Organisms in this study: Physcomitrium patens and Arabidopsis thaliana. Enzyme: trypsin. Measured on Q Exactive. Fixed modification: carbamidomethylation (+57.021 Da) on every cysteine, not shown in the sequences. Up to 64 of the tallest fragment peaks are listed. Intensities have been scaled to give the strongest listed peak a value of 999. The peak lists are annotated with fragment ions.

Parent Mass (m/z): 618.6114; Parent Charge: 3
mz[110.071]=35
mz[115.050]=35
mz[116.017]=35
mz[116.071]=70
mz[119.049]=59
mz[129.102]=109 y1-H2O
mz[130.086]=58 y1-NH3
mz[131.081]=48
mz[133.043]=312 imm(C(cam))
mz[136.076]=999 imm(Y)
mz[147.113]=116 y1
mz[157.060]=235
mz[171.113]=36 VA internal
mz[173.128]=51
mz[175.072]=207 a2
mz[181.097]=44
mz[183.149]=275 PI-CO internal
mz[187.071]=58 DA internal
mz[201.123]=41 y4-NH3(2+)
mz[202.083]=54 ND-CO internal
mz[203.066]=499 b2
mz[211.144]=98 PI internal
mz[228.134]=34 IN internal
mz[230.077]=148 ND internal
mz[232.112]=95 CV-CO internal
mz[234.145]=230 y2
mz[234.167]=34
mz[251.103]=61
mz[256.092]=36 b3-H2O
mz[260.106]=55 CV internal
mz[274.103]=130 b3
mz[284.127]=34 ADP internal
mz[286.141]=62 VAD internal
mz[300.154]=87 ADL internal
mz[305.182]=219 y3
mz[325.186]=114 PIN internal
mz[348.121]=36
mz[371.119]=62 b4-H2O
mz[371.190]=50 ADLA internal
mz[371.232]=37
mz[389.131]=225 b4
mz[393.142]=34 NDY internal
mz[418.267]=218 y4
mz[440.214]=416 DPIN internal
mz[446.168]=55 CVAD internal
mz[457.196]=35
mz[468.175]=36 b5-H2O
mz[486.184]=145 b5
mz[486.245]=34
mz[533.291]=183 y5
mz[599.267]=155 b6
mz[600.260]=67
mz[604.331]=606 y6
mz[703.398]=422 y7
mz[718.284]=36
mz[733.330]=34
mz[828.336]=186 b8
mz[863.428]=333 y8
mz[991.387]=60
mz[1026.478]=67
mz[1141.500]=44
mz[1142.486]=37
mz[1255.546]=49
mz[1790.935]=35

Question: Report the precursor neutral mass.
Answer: 1852.812 Da [(m/z − 1.00728) × 3].

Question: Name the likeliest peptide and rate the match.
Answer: SDADPINDYCVADLASK [secure]

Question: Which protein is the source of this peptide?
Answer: Germin-like protein (LOC112275532, A9SIF1, Physcomitrium patens), residues 21 to 37 (shared; other genes: 3).

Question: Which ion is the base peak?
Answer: It is imm(Y) at m/z 136.076: the immonium ion of tyrosine.

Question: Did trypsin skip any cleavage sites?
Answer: Missed sites: 0.